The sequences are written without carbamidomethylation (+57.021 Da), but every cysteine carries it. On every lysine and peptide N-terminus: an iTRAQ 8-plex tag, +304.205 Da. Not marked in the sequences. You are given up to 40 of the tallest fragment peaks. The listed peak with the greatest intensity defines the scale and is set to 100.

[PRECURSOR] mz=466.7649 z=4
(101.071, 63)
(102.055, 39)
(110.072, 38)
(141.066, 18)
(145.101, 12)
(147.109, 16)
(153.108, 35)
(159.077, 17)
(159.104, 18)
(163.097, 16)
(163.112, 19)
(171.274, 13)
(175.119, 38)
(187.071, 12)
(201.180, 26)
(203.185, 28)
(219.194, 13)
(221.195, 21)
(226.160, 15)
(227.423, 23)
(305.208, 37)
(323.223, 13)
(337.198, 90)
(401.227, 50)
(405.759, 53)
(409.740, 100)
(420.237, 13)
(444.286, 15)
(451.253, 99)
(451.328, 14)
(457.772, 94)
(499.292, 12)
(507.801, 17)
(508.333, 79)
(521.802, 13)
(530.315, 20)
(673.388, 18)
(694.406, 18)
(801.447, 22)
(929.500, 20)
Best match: RPDQQLQGEGK (almost certain)
Mods: only the fixed ones | Elemental formula: C65[13C]14H134N24[15N]2O25 | Error: -6.4 ppm | Backbone bonds with an ion: 7 of 10 | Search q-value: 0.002 | Taxon: Capra hircus
Fragment assignments:
337.198	b3²⁺
508.333	y2
101.071	imm(Q)
401.227	b4²⁺
102.055	imm(E)
305.208	cleaved tag
801.447	b4
929.500	b5
694.406	y4
673.388	b3
226.160	y1²⁺
521.802	b6²⁺

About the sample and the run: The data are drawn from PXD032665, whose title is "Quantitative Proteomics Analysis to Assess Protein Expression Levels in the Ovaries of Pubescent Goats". Organism: Capra hircus. Sample conditions: strain: Anhui white goat; material: ovary; itraq mix: prepubertal and pubertal ovaries. Cleaved with trypsin. Instrument used: Q Exactive HF.